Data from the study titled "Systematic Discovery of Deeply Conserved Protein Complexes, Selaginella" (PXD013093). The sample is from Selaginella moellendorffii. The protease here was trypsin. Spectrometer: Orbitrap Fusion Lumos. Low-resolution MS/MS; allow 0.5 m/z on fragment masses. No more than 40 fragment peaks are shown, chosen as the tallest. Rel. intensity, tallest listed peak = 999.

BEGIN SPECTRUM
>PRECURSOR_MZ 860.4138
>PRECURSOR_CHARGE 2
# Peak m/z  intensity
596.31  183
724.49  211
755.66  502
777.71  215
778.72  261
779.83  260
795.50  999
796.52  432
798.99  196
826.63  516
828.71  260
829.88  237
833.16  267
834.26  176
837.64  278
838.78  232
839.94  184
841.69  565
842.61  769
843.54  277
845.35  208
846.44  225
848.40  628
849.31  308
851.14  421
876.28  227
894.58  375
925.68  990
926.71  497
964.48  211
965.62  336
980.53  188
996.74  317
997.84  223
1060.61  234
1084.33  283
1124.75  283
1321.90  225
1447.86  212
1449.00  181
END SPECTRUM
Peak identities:
596.31 → y6
724.49 → y7
795.50 → y8
894.58 → y9
965.62 → y10
1321.90 → y14
755.66 → b8
826.63 → b9
925.68 → b10
996.74 → b11
1124.75 → b12
1060.61 → y11-H2O
796.52 → y8 M+1
926.71 → b10 M+1
997.84 → b11 M+1
Best candidate: AEVVGGEIAVAQAQGM[Oxidation]SS [90%]
Modified residues: oxidation on M16
Elemental formula: C70H118N20O28S
Calculated monoisotopic mass: 1718.8145 Da
Intensity explained: 47%
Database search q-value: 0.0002
Residues the ladder does not order: A1-V4, G5-I8, A13-S18